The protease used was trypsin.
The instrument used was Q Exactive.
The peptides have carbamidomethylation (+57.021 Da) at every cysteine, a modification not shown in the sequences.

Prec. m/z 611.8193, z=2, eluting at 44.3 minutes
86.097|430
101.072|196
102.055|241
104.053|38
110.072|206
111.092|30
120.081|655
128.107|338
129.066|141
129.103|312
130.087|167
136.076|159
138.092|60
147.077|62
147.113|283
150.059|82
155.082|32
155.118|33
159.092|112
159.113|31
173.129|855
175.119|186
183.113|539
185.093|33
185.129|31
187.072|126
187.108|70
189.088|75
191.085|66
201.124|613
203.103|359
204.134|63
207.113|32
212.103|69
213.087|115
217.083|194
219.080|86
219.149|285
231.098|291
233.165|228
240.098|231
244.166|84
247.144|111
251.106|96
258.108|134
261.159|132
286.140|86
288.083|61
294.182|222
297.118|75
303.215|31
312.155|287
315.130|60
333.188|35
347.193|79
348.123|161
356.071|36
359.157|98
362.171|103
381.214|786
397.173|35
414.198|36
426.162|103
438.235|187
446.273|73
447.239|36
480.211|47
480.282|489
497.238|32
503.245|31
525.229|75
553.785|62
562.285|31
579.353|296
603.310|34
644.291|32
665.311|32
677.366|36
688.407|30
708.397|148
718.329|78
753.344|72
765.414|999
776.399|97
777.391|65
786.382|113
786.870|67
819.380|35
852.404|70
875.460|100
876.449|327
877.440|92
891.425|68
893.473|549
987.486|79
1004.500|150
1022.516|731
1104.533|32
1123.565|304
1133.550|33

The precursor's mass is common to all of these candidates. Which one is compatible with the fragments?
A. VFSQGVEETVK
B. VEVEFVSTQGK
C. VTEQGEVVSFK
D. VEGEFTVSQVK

C fits best.

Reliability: 99%
Assignments:
y7 765.414
a2 173.129
y3 381.214
y9 1022.516
imm F 120.081
b2 201.124
y8 893.473
b2-H2O 183.113
y4 480.282
int TE-CO 203.103
y8-NH3 876.449
y1-H2O 129.103
y10 1123.565
y5 579.353
int TE 231.098
b3-H2O 312.155
y1 147.113
imm E 102.055
int EQ-H2O 240.098
y2 294.182
imm Q 101.072
y8-H2O^2+ 438.235
y1-NH3 130.087
y9-H2O 1004.500
y6 708.397
int EQ 258.108
int GE 187.072
int TE-H2O 213.087
y8-H2O 875.460
int TEQ 359.157
int GEV 286.140
int EQG-H2O 297.118
int VS 187.108
int EQG 315.130
y8^2+ 447.239
int QGEV 414.198
parent-NH3^2+ 603.310
b6 644.291
b5-H2O 497.238
int VS-CO 159.113
y9-NH3^2+ 503.245
y10^2+ 562.285